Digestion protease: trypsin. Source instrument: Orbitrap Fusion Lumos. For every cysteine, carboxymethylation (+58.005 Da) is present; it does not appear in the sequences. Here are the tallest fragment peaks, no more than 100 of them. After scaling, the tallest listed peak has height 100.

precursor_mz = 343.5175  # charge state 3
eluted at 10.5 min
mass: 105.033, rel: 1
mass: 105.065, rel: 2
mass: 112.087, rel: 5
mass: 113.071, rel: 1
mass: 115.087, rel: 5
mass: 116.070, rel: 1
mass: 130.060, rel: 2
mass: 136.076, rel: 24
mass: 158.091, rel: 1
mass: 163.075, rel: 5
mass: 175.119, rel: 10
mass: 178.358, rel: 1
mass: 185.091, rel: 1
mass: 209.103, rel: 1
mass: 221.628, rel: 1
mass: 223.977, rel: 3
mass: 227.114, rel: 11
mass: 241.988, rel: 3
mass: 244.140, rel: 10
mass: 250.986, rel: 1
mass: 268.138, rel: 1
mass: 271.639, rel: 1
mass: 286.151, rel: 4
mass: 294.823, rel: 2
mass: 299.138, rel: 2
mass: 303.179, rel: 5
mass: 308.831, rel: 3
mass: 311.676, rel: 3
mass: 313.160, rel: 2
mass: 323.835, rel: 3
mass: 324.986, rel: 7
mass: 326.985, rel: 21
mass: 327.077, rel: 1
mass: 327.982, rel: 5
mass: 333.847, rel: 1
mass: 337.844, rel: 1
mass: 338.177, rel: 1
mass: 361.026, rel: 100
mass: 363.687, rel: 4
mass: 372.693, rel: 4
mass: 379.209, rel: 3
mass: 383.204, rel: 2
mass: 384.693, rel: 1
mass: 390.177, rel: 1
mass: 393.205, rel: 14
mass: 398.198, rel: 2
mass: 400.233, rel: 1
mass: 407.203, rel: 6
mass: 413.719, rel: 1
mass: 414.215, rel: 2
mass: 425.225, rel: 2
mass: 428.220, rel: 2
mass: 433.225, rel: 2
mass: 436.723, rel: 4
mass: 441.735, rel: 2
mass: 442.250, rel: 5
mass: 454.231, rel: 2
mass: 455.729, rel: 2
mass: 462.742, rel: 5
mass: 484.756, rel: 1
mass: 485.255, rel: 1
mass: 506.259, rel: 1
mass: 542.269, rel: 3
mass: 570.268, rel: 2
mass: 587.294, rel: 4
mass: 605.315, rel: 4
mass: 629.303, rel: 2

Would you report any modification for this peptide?
No modifications to list.

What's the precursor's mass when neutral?
By the relation M = (m/z − 1.00728) × 3, M is 1027.531 Da.

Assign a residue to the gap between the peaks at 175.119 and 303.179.
Here the gap is 128.060, a match for glutamine (Q) with its residue mass of 128.059.

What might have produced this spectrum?
SRYYRQR
Estimated probability: 0.98

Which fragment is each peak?
imm(R-NH3) (112.087) | imm(Y) (136.076) | y1-NH3 (158.091) | y1 (175.119) | y3-NH3++ (221.628) | b2-NH3 (227.114) | b2 (244.140) | y2-NH3 (286.151) | y2 (303.179) | y4++ (311.676) | p-NH3+++ (337.844) | p-NH3+++ iso1 (338.177) | b5++ (363.687) | a3 (379.209) | y5-NH3++ (384.693) | b3-NH3 (390.177) | y5++ (393.205) | b3 (407.203) | y3-NH3 (442.250) | y6-NH3++ (462.742) | a4 (542.269) | b4 (570.268) | y4-NH3 (605.315)

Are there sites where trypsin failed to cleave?
Missed cleavage count: 2; located after R2 and R5.

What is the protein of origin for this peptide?
Sperm protamine P1 (PRM1, P04553), residues 13 to 19.

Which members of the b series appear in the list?
b2, b3, b4 and b5.